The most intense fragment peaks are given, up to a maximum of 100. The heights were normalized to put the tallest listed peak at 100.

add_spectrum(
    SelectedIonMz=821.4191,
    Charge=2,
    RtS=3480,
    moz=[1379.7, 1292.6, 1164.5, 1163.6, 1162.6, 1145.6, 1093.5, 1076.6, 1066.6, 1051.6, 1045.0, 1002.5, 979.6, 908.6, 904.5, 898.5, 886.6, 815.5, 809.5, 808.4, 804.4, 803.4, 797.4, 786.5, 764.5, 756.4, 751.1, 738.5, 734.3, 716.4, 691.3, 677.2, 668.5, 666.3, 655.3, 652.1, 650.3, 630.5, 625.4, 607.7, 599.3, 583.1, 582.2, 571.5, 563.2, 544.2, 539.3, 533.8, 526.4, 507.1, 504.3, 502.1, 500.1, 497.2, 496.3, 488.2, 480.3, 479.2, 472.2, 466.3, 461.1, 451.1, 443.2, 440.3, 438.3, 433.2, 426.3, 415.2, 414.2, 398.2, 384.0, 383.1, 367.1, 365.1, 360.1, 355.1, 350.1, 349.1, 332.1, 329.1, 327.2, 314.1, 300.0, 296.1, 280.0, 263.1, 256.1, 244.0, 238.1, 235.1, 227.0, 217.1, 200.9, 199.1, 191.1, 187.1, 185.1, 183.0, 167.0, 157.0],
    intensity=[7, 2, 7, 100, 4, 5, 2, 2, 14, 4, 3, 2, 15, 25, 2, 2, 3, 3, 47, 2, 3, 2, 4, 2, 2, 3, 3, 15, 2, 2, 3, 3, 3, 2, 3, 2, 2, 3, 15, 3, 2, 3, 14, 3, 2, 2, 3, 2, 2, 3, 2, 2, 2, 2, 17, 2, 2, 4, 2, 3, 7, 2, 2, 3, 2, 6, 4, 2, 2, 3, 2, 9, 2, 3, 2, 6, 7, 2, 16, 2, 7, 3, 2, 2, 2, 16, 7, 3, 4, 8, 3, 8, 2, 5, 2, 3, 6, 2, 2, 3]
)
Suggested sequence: FDSEPSAVALELPTR[Label:13C(6)15N(4)] (0.99)
Mods: a heavy SILAC label on R15
Chemical formula: C66[13C]6H114N14[15N]4O25
Precursor mass error: -3.0 ppm
Share of listed intensity explained: 63%
Bond coverage: 12 of 14
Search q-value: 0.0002
From protein: Protein SON (SON, P18583)
Observed mass: 1640.824 Da
What each peak is:
ion	m/z
y1	185.1
a2	235.1
b2	263.1
b3-H2O	332.1
b3	350.1
y3	383.1
y3 M+1	384.0
a4	451.1
b4-H2O	461.1
b4	479.2
y4	496.3
y4 M+1	497.2
y11^2+	582.2
y5	625.4
b7-H2O	716.4
b7	734.3
y6	738.5
y7	809.5
b9	904.5
y8	908.6
y9	979.6
y10	1066.6
y11-H2O	1145.6
y11	1163.6
y11 M+1	1164.5
y13	1379.7

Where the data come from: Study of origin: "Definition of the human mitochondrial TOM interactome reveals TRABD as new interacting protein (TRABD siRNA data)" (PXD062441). The sample derives from Homo sapiens. Conditions of this sample: strain: HEK293 Flp-In T-REx; material: whole cell lysate; medium: SILAC DMEM high glucose with 10% dialyzed FBS; time: 72 h after siRNA transfection; silac mix: TRABD siRNA versus non-targeting siRNA. Digestion: trypsin. The instrument in this experiment was Orbitrap Ascend; ions were fragmented by HCD. Expect fragment mass errors of up to 0.5 m/z.